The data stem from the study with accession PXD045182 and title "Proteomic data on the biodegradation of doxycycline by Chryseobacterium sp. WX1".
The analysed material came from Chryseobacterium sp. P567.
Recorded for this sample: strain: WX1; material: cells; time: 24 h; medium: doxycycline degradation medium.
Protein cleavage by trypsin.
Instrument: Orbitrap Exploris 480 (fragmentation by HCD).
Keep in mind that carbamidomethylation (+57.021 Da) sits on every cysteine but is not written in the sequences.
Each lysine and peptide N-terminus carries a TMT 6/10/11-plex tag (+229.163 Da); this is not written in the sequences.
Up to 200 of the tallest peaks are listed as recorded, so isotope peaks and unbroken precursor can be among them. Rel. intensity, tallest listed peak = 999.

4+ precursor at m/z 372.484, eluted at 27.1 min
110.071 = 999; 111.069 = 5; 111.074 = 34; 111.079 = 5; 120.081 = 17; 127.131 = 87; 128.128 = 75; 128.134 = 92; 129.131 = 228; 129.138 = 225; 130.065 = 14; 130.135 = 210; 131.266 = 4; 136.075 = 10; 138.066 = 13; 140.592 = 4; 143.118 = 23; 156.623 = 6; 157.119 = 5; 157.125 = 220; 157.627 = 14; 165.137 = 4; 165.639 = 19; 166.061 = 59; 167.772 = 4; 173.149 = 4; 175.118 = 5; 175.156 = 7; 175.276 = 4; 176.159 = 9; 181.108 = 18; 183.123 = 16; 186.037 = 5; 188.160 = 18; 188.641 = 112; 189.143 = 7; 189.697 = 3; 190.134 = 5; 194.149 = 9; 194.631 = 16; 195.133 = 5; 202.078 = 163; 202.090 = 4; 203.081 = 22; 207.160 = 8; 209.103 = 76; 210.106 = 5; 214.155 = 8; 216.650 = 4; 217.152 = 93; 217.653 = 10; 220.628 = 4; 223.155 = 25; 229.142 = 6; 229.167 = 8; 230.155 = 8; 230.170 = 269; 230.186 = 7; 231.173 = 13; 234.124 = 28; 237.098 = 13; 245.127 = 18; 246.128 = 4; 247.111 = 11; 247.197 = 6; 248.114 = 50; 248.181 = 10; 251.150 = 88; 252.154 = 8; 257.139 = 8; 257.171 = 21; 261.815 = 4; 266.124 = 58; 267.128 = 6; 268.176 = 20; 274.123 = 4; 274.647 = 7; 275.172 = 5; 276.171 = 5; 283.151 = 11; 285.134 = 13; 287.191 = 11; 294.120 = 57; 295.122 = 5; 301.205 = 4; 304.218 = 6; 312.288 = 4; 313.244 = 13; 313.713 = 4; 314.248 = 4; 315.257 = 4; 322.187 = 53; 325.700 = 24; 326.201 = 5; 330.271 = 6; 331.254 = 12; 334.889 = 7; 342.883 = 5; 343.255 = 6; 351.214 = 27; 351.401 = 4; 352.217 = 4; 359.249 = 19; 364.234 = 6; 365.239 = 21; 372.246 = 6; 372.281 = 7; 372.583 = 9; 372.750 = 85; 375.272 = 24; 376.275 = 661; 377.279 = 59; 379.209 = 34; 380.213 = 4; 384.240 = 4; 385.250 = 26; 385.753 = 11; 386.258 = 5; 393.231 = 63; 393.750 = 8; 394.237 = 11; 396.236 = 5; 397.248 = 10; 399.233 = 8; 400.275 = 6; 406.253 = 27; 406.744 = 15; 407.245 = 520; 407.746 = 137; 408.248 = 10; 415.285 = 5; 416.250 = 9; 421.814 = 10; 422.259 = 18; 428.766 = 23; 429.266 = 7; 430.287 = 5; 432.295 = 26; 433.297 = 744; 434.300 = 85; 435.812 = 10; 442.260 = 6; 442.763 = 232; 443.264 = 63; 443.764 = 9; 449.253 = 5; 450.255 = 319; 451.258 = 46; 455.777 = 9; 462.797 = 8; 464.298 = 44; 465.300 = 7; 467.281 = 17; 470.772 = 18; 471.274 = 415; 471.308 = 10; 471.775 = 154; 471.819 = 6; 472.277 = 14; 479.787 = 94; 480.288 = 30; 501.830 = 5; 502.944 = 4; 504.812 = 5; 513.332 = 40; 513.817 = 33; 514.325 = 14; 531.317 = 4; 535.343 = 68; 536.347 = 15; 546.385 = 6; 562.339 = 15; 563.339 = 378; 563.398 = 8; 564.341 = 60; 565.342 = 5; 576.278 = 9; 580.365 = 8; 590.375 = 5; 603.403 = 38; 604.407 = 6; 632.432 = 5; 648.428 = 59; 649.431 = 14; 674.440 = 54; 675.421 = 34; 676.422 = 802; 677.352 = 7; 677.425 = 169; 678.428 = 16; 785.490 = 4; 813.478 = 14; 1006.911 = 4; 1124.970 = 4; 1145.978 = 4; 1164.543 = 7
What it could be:
  YGIIHAGIGK 99%
Modifications: only the fixed ones
Cleavages seen: 9 of 9
Observed mass: 1485.907 Da
Residues whose order the peaks leave open: none
Fragment annotation: 110.071 Imm-H | 111.074 Imm-H 13C | 127.131 tag reporter | 128.128 tag reporter | 128.134 tag reporter | 129.131 tag reporter | 129.138 tag reporter | 130.135 tag reporter | 136.075 Imm-Y | 181.108 int(HA-28) | 188.641 y1(2+) | 189.143 y1(2+) 13C | 209.103 int(HA) | 210.106 int(HA) 13C | 217.152 y2(2+) | 217.653 y2(2+) 13C | 223.155 int(IH-28) | 230.170 tag ion | 231.173 tag ion 13C | 251.150 int(IH) | 252.154 int(IH) 13C | 266.124 int(HAG) | 267.128 int(HAG) 13C | 322.187 int(IHA) | 359.249 y1-17 | 364.234 int(IIH) | 365.239 a1 | 376.275 y1 | 377.279 y1 13C | 379.209 int(IHAG) | 380.213 int(IHAG) 13C | 393.231 b1 | 394.237 b1 13C | 406.253 y6(2+) | 407.245 b5(2+) | 407.746 b5(2+) 13C | 408.248 b5(2+) 13C2 | 415.285 y2-18 | 422.259 a2 | 433.297 y2 | 434.300 y2 13C | 442.763 b6(2+) | 443.264 b6(2+) 13C | 443.764 b6(2+) 13C2 | 450.255 b2 | 451.258 b2 13C | 462.797 y7(2+) | 471.274 b7(2+) | 471.775 b7(2+) 13C | 472.277 b7(2+) 13C2 | 535.343 a3 | 536.347 a3 13C | 546.385 y3 | 563.339 b3 | 564.341 b3 13C | 565.342 b3 13C2 | 603.403 y4 | 604.407 y4 13C | 648.428 a4 | 649.431 a4 13C | 674.440 y5 | 676.422 b4 | 677.425 b4 13C | 678.428 b4 13C2 | 785.490 a5 | 813.478 b5